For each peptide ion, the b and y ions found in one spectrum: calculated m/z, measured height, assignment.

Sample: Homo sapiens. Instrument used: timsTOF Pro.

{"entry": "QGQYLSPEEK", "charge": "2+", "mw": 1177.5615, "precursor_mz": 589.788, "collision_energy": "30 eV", "ions": [[314.146,100.0,"b3"],[502.251,88.4,"y4"],[589.283,80.4,"y5"],[702.367,43.8,"y6"],[865.430,58.1,"y7"],[993.489,31.2,"y8"],[1032.463,66.1,"b9"]]}

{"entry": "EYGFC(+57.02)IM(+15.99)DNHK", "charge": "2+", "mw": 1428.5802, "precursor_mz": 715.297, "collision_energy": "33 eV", "ions": [[398.215,100.0,"y3"],[497.203,77.3,"b4"],[513.242,76.1,"y4"],[660.277,55.7,"y5"],[770.318,63.6,"b6"],[773.361,79.5,"y6"],[933.392,13.6,"y7"],[1137.482,69.3,"y9"]]}

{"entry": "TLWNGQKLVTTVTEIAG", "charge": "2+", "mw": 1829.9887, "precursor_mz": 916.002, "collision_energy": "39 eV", "ions": [[389.203,70.6,"y4"],[401.218,71.4,"b3"],[490.251,80.7,"y5"],[589.319,50.4,"y6"],[690.367,95.8,"y7"],[700.341,69.7,"b6"],[791.415,100.0,"y8"],[941.520,90.8,"b8"],[1040.589,64.7,"b9"]]}

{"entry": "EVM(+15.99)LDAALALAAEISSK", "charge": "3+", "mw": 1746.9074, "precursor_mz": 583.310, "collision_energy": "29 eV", "ions": [[675.302,76.2,"b6"],[705.378,100.0,"y7"],[746.339,23.8,"b7"],[818.462,46.7,"y8"],[859.423,47.6,"b8"]]}